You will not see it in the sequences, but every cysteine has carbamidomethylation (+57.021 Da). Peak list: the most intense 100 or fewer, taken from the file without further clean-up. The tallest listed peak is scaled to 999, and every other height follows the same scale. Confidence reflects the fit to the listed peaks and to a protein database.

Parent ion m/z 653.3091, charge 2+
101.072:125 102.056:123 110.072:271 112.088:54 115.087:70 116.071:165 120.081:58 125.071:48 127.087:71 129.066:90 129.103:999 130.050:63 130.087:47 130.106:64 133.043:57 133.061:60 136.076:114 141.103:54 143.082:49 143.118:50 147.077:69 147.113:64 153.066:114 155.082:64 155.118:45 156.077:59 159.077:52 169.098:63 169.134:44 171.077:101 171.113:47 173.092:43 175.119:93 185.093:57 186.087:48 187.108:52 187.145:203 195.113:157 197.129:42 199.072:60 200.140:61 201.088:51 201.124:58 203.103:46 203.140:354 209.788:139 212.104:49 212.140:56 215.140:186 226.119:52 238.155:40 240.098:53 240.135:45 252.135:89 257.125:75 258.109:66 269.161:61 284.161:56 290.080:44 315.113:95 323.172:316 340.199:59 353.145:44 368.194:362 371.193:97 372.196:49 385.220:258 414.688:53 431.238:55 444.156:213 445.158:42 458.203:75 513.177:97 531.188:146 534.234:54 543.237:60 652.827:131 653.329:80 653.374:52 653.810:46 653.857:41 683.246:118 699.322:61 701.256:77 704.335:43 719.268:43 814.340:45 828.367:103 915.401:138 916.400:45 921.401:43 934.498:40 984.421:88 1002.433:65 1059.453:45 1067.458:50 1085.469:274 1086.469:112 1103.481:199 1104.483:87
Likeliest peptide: KAGQPGCESSTLA
Confidence in the match: high
Also possible: none in contention
Elemental formula: C52H88N16O21S; Precursor error: +0.4 ppm; Share of listed intensity explained: 34%; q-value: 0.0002; Observed mass: 1304.604 Da; Residues whose order the peaks leave open: K1-A2, G3-Q4, P5-C7, L12-A13
Peaks accounted for: [(101.072, "imm. Q"), (102.056, "imm. E"), (133.043, "imm. C(cam)"), (200.140, "b2"), (203.140, "y2"), (240.135, "b3-NH3"), (257.125, "internal-AGQ"), (315.113, "internal-PGC"), (368.194, "b4-NH3"), (385.220, "b4"), (414.688, "b8++"), (444.156, "internal-PGCE"), (445.158, "internal-PGCE iso1"), (458.203, "b9++"), (531.188, "internal-PGCES"), (543.237, "b11-H2O++"), (699.322, "b7"), (828.367, "b8"), (915.401, "b9"), (916.400, "b9 iso1"), (921.401, "y9"), (984.421, "b10-H2O"), (1002.433, "b10"), (1085.469, "b11-H2O"), (1086.469, "b11-H2O iso1"), (1103.481, "b11"), (1104.483, "b11 iso1")]

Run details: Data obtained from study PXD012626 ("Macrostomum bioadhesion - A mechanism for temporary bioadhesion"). Organism: Macrostomum lignano. Experimental condition: strain: DV1; material: tail tissue; extract: deglycosylated. Enzyme used for proteolysis: Lys-N. Data were collected with HCD fragmentation on Q Exactive.